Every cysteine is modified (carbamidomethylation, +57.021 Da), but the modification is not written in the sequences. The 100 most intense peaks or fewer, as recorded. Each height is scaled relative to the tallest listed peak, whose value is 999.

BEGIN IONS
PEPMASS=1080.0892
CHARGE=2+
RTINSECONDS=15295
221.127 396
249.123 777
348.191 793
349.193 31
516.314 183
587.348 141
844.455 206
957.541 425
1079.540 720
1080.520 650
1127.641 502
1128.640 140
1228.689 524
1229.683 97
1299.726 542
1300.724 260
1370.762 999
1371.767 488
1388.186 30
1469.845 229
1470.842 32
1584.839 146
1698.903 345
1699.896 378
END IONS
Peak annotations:
516.314 → y5
587.348 → y6 +A
844.455 → y8 +QE
957.541 → y9 +L
1127.641 → y11 +GI
1228.689 → y12 +T
1299.726 → y13 +A
1370.762 → y14 +A
1469.845 → y15 +V
1698.903 → y17 +ND
249.123 → b2 +TF
348.191 → b3 +V
221.127 → a2
349.193 → b3 isotope
1128.640 → y11 isotope
1229.683 → y12 isotope
1300.724 → y13 isotope
1371.767 → y14 isotope
1470.842 → y15 isotope
1699.896 → y17 isotope
Potential peptides:
1) TFVINDVAATGILQEAANLAK: almost certain, 99%
Modifications: none
Formula: C96H159N25O31
Explained intensity: 83%
Backbone bonds with an ion: 12 of 20
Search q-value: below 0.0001
Source protein: Uncharacterized protein (PP_1135, Q88NS0)
Protein positions: 79-99
Taxon: Pseudomonas putida
Observed mass: 2158.164 Da
Residues the ladder does not order: T1-F2, N5-D6, G11-I12, Q14-E15, A17-K21

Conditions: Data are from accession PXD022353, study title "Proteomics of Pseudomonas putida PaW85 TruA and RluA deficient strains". Sample source (organism): Pseudomonas putida KT2440. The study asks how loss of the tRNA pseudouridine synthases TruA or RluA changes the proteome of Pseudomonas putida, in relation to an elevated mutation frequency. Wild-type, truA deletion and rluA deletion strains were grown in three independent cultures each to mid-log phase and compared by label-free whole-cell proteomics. Sample details: strain: PaW85 (KT2440 isogenic); material: whole cells; genotype: rluA deletion; medium: M9 glucose + casamino acids; time: mid-log phase. The proteins were cleaved with trypsin. Acquired on LTQ Orbitrap XL.